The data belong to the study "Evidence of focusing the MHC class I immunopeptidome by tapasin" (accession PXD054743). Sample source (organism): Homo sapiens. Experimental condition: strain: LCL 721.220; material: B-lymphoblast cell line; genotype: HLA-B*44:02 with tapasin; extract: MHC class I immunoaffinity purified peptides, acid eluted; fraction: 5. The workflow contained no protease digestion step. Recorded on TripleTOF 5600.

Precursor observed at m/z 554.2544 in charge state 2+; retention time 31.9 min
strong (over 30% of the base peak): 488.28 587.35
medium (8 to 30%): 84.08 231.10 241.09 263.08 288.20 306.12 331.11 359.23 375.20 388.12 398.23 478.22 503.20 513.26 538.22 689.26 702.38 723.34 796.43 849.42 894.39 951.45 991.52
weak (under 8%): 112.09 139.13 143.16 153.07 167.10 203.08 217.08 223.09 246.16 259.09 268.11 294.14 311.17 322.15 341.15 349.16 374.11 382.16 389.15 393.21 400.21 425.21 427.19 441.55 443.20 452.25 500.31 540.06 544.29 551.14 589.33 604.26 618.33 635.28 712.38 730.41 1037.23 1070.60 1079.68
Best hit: EEM[Oxidation]DVEARL
Conf.: almost certain
Not ruled out: none
Calculated monoisotopic mass: 1106.4914 Da | Backbone bonds with an ion: 5 of 8 | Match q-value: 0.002 | Protein's organism: Homo sapiens | Residues the ladder does not order: E6-A7, R8-L9
Annotation:
488.28: y4
587.35: y5
388.12: b3-H2O
849.42: y7
288.20: y2
702.38: y6
231.10: a2
259.09: b2
425.21: y7 2+
112.09: R-NH3 immonium